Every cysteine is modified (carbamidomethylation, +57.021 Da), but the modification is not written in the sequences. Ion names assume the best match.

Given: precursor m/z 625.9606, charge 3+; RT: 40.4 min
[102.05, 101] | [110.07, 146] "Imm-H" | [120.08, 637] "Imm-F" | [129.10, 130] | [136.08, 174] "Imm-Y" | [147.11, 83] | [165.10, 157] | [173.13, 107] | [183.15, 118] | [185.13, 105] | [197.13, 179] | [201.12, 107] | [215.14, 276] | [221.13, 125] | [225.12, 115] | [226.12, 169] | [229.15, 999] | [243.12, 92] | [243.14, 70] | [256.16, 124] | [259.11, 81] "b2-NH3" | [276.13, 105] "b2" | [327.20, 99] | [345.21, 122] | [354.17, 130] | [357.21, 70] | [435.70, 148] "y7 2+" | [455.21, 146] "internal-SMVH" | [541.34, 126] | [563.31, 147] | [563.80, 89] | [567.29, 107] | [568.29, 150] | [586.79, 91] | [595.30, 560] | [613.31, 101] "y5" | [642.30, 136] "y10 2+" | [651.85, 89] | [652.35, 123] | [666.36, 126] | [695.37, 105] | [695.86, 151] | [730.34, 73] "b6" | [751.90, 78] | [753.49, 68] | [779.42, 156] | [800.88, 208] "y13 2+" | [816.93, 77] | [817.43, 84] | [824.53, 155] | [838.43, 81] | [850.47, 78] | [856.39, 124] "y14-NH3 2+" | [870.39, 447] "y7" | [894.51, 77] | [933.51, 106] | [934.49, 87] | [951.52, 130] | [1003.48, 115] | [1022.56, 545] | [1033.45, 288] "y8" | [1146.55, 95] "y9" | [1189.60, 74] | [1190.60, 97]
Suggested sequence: FQSMVHIYPCAFYGR
Match confidence: very likely, 90%
Alternative assignments: nothing close
Theoretical neutral mass: 1874.8596 Da
Bond coverage: 6 of 14
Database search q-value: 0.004
Neutral mass: 1874.860 Da
Cleavage: one end was not made by the enzyme
Stretches of unproven order: F1-Q2, S3-V5, P9-C10, A11-R15

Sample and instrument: Sample details: run type: standard; material: synthetic tryptic peptide pool. Data were collected with HCD fragmentation on Orbitrap Fusion ETD. No biological sample was used; the peptides were synthesised.